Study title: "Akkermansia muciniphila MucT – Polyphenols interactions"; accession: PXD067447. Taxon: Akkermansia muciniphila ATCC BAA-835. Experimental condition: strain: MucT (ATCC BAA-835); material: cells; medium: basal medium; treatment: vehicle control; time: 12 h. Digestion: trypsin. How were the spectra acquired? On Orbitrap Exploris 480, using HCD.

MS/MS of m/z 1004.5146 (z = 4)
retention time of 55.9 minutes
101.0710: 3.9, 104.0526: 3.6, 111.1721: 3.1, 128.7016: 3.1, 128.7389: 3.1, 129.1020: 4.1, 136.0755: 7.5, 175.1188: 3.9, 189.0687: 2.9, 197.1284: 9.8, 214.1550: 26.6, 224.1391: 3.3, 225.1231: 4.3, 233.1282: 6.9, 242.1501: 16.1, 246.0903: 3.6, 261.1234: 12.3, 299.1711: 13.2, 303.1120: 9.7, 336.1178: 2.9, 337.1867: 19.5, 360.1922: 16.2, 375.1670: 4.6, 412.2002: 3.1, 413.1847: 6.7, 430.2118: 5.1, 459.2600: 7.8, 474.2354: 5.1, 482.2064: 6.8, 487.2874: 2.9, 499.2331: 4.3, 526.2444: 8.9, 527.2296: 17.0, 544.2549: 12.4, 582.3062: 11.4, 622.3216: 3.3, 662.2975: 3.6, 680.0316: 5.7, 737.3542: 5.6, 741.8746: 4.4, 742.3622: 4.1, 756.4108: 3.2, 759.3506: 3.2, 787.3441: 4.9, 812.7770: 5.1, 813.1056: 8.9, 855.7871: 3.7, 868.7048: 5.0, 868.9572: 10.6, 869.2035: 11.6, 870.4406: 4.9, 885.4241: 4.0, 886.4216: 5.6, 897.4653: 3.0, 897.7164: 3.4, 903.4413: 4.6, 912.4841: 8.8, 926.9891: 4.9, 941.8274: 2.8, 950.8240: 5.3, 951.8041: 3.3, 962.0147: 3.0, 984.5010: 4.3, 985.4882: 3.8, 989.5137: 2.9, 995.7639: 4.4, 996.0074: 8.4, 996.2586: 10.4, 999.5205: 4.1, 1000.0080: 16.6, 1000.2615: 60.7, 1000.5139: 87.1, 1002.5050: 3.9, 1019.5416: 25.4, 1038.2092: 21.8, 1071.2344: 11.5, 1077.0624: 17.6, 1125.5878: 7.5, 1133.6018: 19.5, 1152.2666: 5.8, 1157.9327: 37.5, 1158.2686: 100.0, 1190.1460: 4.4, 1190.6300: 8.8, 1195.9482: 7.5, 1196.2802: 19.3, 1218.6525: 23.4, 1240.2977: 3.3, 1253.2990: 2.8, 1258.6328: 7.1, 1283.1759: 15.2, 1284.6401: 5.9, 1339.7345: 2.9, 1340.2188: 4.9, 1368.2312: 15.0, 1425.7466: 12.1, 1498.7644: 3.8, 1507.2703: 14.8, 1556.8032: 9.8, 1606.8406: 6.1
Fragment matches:
- 1158.2686: y30 3+ 13C
- 1000.5139: precursor-NH3 4+ 13C
- 1000.2615: precursor-NH3 4+
- 1157.9327: y30 3+
- 214.1550: a2
- 1019.5416: y17 2+
- 1218.6525: y21 2+
- 1038.2092: y27 3+
- 1133.6018: y19 2+
- 1196.2802: y31 3+ 13C
- 1077.0624: y18 2+
- 527.2296: b5-NH3
- 1000.0080: precursor-H2O 4+
- 360.1922: internal-PYV
- 242.1501: b2
- 1283.1759: y22 2+
- 1368.2312: y24 2+
- 1507.2703: y26 2+
- 299.1711: b3
- 544.2549: b5
- 261.1234: internal-PY
- 1425.7466: y25 2+
- 1071.2344: y28 3+
- 582.3062: y4
- 1556.8032: y27 2+
- 303.1120: internal-GMN
- 526.2444: b5-H2O
- 813.1056: y21 3+ 13C
- 912.4841: y24 3+
- 459.2600: internal-PYVV
- 1195.9482: y31 3+
- 1125.5878: y29 3+
- 136.0755: immonium Y
- 1258.6328: y33 3+
- 233.1282: internal-PY-CO
- 413.1847: b4-NH3
- 680.0316: y17 3+
- 737.3542: internal-PYVVYD
- 886.4216: b8-NH3
- 950.8240: y25 3+
- 430.2118: b4
- 812.7770: y21 3+
- 474.2354: internal-NPYV
- 870.4406: y14 2+
- 787.3441: b7-NH3
- 926.9891: y15 2+
- 375.1670: internal-NPY
- 903.4413: b8
- 1190.1460: y20 2+
- 741.8746: y12 2+
- 225.1231: b2-NH3
- 984.5010: b9-H2O
- 885.4241: b8-H2O
- 101.0710: a1
- 175.1188: y1
- 1002.5050: b9
- 985.4882: b9-NH3
- 1498.7644: y26-NH3 2+
- 855.7871: y22 3+
- 246.0903: internal-MN
- 104.0526: immonium M
- 622.3216: internal-PYVVY
- 224.1391: b2-H2O
- 412.2002: b4-H2O
- 1339.7345: y23 2+
- 189.0687: internal-GM
- 336.1178: internal-YDG
Peptide matches:
- QLGMNPYVVYDGLEGLIDGKIKEATRELTNDMIYR	confident
Modifications: none
Error: +1.5 ppm
Protein: 6-phosphofructokinase (Amuc_0210, B2UMA5)
Position in protein: 29-63
Residues whose order the peaks leave open: Q1-L2, G19-K20, K22-E23, A24-D31, M32-Y34